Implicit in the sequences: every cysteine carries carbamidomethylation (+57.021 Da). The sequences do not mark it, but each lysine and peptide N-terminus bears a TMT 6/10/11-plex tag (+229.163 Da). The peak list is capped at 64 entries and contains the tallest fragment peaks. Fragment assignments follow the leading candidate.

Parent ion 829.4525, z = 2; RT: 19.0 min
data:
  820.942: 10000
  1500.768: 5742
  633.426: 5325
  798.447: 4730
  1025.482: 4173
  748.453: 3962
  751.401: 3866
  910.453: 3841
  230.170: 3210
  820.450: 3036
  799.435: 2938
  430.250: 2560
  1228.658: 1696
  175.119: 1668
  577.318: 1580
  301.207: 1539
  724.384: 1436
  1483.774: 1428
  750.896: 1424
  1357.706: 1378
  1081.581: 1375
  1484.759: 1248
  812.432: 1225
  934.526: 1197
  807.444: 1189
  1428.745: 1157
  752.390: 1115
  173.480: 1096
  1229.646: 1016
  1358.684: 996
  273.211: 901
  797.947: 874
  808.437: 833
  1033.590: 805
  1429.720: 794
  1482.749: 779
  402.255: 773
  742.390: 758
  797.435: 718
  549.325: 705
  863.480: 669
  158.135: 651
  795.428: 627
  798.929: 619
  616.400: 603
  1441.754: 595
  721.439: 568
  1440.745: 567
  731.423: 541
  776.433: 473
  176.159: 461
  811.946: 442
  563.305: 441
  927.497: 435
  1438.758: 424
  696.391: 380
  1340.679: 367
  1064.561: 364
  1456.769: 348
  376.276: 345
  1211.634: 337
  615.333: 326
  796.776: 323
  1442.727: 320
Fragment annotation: y1 = 175.119 | y3 = 633.426 | y4 = 748.453 | y5 = 863.480 | y6 = 934.526 | y7 = 1081.581 | y8 = 1228.658 | y9 = 1357.706 | b1 = 301.207 | b2 = 430.250 | b3 = 577.318 | b4 = 724.384 | b5 = 795.428 | b6 = 910.453 | b7 = 1025.482 | b9 = 1483.774 | b9^2 = 742.390 | y3-17 = 616.400 | y4-17 = 731.423 | y7-17 = 1064.561 | y8-17 = 1211.634 | y9-17 = 1340.679 | a1 = 273.211 | a2 = 402.255 | a3 = 549.325 | a4 = 696.391 | precursor-18^2 = 820.450 | precursor-17^2 = 820.942 | whole tag = 230.170
Top hit: AEFFADDTKR
Est. probability: 0.99
Competing matches: nothing close
Molecular formula: C69[13C]8H118N16[15N]2O22
Bond coverage: 8 of 9
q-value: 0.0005
Stretches of unproven order: T8-K9

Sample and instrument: The analysed material came from Chlamydomonas reinhardtii. Proteins were cut into peptides with trypsin. Measured on Orbitrap Fusion (HCD).